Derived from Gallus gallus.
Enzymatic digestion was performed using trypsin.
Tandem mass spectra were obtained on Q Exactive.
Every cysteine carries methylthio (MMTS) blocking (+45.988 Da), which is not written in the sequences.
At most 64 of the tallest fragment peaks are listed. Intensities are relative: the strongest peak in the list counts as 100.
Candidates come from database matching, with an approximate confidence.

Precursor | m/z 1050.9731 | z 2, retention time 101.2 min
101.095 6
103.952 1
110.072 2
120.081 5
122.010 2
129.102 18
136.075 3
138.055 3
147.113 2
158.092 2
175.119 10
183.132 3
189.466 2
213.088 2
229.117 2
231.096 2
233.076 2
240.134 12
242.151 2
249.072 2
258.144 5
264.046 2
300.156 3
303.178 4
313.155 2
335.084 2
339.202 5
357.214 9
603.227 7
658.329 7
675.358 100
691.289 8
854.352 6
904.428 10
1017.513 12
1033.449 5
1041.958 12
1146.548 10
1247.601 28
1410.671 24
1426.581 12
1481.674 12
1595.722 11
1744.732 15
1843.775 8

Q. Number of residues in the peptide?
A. 17 amino acid residues.

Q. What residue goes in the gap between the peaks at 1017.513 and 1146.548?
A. Gap: 129.035 | Match: glutamate (E) | Residue mass: 129.043

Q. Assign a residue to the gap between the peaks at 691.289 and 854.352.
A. Here the gap is 163.063, a match for tyrosine (Y) with its residue mass of 163.063.

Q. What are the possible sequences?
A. KEVCNAYTELNDPFQQR (0.99)

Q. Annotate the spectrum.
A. 675.358 [y(5)]; 1247.601 [y(10)]; 1410.671 [y(11)]; 1744.732 [y(14)]; 1041.958 [parent-H2O^2]; 240.134 [b(2)-H2O]; 1481.674 [y(12)]; 1426.581 [b(12)]; 1017.513 [y(8)]; 1595.722 [y(13)]; 175.119 [y(1)]; 904.428 [y(7)]; 1146.548 [y(9)]; 357.214 [b(3)]; 691.289 [b(6)]; 1843.775 [y(15)]; 603.227 [b(5)-NH3]; 658.329 [y(5)-NH3]; 854.352 [b(7)]; 120.081 [imm. F]; 339.202 [b(3)-H2O]; 258.144 [b(2)]; 303.178 [y(2)]; 136.075 [imm. Y]; 335.084 [internal CNA]; 264.046 [internal CN]; 158.092 [y(1)-NH3]; 229.117 [internal EV]; 231.096 [internal TE]; 213.088 [internal DP]; 249.072 [internal VC]

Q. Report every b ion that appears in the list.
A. b2, b3, b6, b7 and b12.

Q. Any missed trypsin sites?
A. 1 left uncut: after K1.

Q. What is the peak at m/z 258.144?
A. m/z: 258.144 | Ion: b(2) | Description: the first 2 residues (KE), charge 1+